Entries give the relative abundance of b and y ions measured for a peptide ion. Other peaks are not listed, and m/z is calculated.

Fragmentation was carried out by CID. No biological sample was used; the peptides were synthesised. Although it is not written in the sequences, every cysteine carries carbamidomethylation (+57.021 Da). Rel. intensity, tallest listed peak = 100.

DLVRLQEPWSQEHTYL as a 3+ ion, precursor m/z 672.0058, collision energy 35
229.1183 3 b(2)+
295.1652 2 y(2)+
328.1867 2 b(3)+
363.2189 3 b(6)++
427.7402 9 b(7)++
439.2061 2 y(7)++
476.2665 4 b(8)++
484.2878 3 b(4)+
533.2719 2 y(4)+
569.3062 11 b(9)++
580.7722 38 y(9)++
597.3719 8 b(5)+
612.8222 13 b(10)++
645.2935 10 y(10)++
662.3144 21 y(5)+
709.3228 2 y(11)++
725.4304 8 b(6)+
741.3728 4 b(12)++
765.8648 2 y(12)++
790.3730 4 y(6)+
809.9023 3 b(13)++
843.9153 11 y(13)++
854.4730 22 b(7)+
860.4261 22 b(14)++
877.4050 12 y(7)+
893.4496 26 y(14)++
941.9578 100 b(15)++
951.5258 1 b(8)+
1063.4844 2 y(8)+
1137.6051 2 b(9)+
1160.5371 5 y(9)+
1289.5797 1 y(10)+

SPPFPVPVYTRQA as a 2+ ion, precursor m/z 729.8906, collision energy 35
282.1448 5 b(3)+
369.2007 2 y(6)++
374.2146 2 y(3)+
417.7271 4 y(7)++
429.2133 27 b(4)+
475.2623 5 y(4)+
515.7877 6 y(9)++
526.2660 3 b(5)+
589.3218 4 y(10)++
621.3375 6 b(11)++
625.3344 22 b(6)+
638.3256 54 y(5)+
685.3668 14 b(12)++
686.3746 24 y(12)++
737.3940 7 y(6)+
821.4556 7 b(8)+
834.4468 64 y(7)+
933.5153 7 y(8)+
984.5189 5 b(9)+
1030.5680 100 y(9)+
1085.5667 1 b(10)+
1177.6365 10 y(10)+
1241.6677 2 b(11)+
1274.6892 32 y(11)+

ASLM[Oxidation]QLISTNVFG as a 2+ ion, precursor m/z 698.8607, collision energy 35
223.1077 4 y(2)+
272.1605 1 b(3)+
419.1959 1 b(4)+
436.2191 4 y(4)+
537.2667 3 y(5)+
547.2545 3 b(5)+
624.2988 96 y(6)+
660.3385 18 b(6)+
737.3828 12 y(7)+
773.4226 100 b(7)+
850.4669 2 y(8)+
860.4546 3 b(8)+
961.5023 6 b(9)+
978.5255 1 y(9)+
1075.5452 2 b(10)+
1174.6136 15 b(11)+

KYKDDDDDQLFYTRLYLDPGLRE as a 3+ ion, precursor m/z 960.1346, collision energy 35
571.3198 100 y(5)+
765.3414 2 b(6)+
880.3683 2 b(7)+
942.5043 5 y(15)++
995.3953 5 b(8)+
1057.5312 7 y(17)++
1097.0286 2 b(17)++
1115.0448 7 y(18)++
1172.5582 7 y(19)++
1230.0717 12 y(20)++
1231.6793 5 y(10)+
1294.1191 7 y(21)++
1375.6509 5 y(22)++

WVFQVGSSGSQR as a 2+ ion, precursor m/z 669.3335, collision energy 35
286.1550 24 b(2)+
303.1775 3 y(2)+
389.1961 2 y(8)++
390.2096 5 y(3)+
433.2234 8 b(3)+
447.2310 14 y(4)+
453.2254 2 y(9)++
526.7596 33 y(10)++
534.2631 14 y(5)+
561.2820 13 b(4)+
576.2938 2 y(11)++
621.2951 20 y(6)+
660.3504 100 b(5)+
678.3165 93 y(7)+
717.3719 9 b(6)+
777.3849 36 y(8)+
804.4039 5 b(7)+
891.4359 4 b(8)+
905.4435 18 y(9)+
948.4574 3 b(9)+
1035.4894 4 b(10)+
1052.5120 48 y(10)+
1151.5803 1 y(11)+
1163.5480 4 b(11)+